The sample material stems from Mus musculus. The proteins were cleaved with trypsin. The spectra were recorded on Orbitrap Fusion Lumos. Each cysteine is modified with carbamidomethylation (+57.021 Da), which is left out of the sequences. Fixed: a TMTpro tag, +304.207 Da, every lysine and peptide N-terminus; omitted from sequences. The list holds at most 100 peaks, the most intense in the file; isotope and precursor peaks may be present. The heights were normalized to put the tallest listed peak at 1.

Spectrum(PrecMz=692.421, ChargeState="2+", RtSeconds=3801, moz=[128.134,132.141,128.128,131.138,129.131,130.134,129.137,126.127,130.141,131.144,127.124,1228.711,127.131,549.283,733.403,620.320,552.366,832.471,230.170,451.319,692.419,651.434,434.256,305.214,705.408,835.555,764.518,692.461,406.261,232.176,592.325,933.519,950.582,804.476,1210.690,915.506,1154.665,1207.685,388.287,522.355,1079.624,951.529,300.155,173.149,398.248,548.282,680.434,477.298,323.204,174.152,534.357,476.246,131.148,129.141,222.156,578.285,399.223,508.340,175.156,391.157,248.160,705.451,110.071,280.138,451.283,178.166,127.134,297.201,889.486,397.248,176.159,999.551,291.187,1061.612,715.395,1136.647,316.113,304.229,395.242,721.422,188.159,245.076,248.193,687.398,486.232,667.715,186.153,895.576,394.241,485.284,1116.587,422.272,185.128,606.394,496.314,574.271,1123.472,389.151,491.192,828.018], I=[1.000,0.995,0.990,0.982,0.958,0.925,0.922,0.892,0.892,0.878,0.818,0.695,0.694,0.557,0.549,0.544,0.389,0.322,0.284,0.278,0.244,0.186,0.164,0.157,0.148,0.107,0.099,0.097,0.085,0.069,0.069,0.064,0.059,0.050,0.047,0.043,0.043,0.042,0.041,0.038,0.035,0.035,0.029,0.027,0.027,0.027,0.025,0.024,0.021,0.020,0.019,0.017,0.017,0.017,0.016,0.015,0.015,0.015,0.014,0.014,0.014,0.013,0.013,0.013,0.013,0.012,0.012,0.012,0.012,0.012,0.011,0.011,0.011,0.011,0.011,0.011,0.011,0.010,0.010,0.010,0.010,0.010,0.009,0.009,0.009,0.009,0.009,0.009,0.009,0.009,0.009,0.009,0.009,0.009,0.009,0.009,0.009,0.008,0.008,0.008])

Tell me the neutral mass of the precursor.
1382.827 Da, found by subtracting 1.00728 from the m/z and multiplying the difference by 2.

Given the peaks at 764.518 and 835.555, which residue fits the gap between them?
Observed difference: 71.037. Matching residue: alanine (A). Residue mass: 71.037.

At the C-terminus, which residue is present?
Lysine (K).

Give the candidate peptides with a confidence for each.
{"EDALVTK": "99%"}

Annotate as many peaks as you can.
126.127 -> reporter ion, 127.124 -> reporter ion, 127.131 -> reporter ion, 127.134 -> reporter ion, 128.128 -> reporter ion, 128.134 -> reporter ion, 129.131 -> reporter ion, 129.137 -> reporter ion, 129.141 -> reporter ion, 130.134 -> reporter ion, 130.141 -> reporter ion, 131.138 -> reporter ion, 131.144 -> reporter ion, 131.148 -> reporter ion, 132.141 -> reporter ion, 185.128 -> internal-AL, 300.155 -> internal-DAL, 305.214 -> whole tag, 399.223 -> internal-DALV, 406.261 -> a1, 434.256 -> b1, 451.319 -> y1, 534.357 -> y2-H2O, 549.283 -> b2, 552.366 -> y2, 592.325 -> a3, 620.320 -> b3, 651.434 -> y3, 692.419 -> parent^2+, 705.408 -> a4, 715.395 -> b4-H2O, 733.403 -> b4, 764.518 -> y4, 804.476 -> a5, 832.471 -> b5, 835.555 -> y5, 915.506 -> b6-H2O, 933.519 -> b6, 950.582 -> y6

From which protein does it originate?
rRNA 2'-O-methyltransferase fibrillarin (Fbl, P35550), residues 109 to 115.

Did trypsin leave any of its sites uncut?
None present.